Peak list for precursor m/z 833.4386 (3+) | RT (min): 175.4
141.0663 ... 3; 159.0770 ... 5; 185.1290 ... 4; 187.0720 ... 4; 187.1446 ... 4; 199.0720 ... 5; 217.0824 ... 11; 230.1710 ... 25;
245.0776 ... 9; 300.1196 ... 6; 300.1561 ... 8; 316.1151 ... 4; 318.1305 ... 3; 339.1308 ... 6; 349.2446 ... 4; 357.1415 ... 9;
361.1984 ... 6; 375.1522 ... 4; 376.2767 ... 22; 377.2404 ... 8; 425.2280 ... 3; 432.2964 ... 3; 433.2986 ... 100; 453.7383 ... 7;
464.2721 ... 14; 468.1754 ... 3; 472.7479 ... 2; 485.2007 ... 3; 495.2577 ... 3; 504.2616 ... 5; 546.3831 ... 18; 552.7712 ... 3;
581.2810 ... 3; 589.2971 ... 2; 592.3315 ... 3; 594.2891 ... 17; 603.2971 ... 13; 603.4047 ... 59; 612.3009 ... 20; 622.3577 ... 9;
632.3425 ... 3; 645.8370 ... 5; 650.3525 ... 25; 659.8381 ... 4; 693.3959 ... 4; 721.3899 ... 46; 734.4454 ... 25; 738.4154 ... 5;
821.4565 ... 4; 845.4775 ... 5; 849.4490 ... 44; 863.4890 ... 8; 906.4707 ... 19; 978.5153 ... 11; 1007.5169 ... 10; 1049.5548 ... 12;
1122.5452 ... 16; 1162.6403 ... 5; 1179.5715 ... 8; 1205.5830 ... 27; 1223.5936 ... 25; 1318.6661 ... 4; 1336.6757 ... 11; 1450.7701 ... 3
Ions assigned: {"141.0663": "int GT-H2O", "159.0770": "int GT", "185.1290": "int LA", "187.0720": "int AD", "199.0720": "int TD-H2O", "217.0824": "int TD", "230.1710": "tag ion", "245.0776": "int DE", "300.1196": "int TDT-H2O", "300.1561": "int LAD", "316.1151": "int ADE", "318.1305": "int TDT", "349.2446": "a1", "375.1522": "int GTDT", "376.2767": "y1", "377.2404": "b1", "433.2986": "y2", "464.2721": "b2", "546.3831": "y3", "603.4047": "y4", "622.3577": "a3", "632.3425": "b3-H2O", "650.3525": "b3", "693.3959": "a4", "721.3899": "b4", "734.4454": "y5", "821.4565": "a5", "845.4775": "y6-H2O", "849.4490": "b5", "863.4890": "y6", "906.4707": "b6", "978.5153": "y7", "1007.5169": "b7", "1049.5548": "y8", "1122.5452": "b8", "1162.6403": "y9", "1205.5830": "b9-H2O", "1223.5936": "b9", "1318.6661": "b10-H2O", "1336.6757": "b10"}
Candidate: [+229.1629]-FSWAQGTDTILADEMGLGK[+229.1629]
Confidence in the match: confident
Not ruled out: -
Calculated mass: 2497.2929 Da | Precursor error: +0.4 ppm | Backbone bonds with an ion: 18 of 18 | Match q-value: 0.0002 | Stretches of unproven order: none

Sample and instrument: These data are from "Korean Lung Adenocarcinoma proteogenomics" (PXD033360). Taxonomy: Homo sapiens. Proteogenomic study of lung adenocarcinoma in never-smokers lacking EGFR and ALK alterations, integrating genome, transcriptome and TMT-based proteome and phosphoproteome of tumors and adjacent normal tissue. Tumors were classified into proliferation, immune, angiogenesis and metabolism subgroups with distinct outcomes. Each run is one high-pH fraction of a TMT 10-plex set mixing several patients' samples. The sample: material: lung tissue; clinical group: never-smoker lung adenocarcinoma without EGFR or ALK alteration; extract: tryptic peptides, high-pH reversed-phase fraction, global proteome; fraction: 4. The protease used was trypsin. Instrument: Q Exactive (fragmentation by HCD).